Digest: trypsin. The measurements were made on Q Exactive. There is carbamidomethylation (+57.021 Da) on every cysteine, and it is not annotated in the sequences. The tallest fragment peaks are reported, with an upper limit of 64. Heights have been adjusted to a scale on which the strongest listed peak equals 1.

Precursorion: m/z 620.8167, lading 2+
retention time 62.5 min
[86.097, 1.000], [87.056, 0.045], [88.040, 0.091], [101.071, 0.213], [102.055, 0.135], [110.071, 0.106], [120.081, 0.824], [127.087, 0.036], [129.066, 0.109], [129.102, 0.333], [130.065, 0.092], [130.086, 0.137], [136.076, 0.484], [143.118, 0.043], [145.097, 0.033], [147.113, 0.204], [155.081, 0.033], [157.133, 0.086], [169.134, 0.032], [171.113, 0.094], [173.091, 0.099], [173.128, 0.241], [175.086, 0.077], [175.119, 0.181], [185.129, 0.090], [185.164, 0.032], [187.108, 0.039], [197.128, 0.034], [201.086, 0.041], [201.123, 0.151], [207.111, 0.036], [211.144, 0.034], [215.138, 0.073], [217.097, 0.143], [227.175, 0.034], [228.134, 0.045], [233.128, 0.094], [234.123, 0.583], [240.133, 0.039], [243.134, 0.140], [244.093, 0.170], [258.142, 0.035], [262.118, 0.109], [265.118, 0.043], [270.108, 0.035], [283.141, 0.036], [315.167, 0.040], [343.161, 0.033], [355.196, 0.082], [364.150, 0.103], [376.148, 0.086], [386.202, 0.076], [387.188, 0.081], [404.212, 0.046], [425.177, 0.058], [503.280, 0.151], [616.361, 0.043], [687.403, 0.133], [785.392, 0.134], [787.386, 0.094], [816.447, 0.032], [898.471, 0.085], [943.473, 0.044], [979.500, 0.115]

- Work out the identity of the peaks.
  147.113 -> y1 +K, 404.212 -> y3 +QE, 503.280 -> y4 +V, 616.361 -> y5 +I, 687.403 -> y6 +A, 816.447 -> y7 +E, 979.500 -> y8 +Y, 262.118 -> b2 +NF, 425.177 -> b3 +Y, 129.102 -> y1-H2O, 130.086 -> y1-NH3, 258.142 -> y2-H2O, 386.202 -> y3-H2O, 387.188 -> y3-NH3, 87.056 -> a1, 234.123 -> a2, 157.133 -> AI-CO internal, 173.091 -> EA-CO internal, 185.129 -> AI internal, 201.086 -> EA internal, 228.134 -> VQ internal, 364.150 -> YEA internal, 86.097 -> Imm-L/I, 101.071 -> Imm-Q, 102.055 -> Imm-E, 120.081 -> Imm-F, 136.076 -> Imm-Y

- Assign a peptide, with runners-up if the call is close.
  NFYEAIVQEK (prob. 99%)

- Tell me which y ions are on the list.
  y1, y3, y4, y5, y6, y7 and y8.

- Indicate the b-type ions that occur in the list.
  b2 and b3.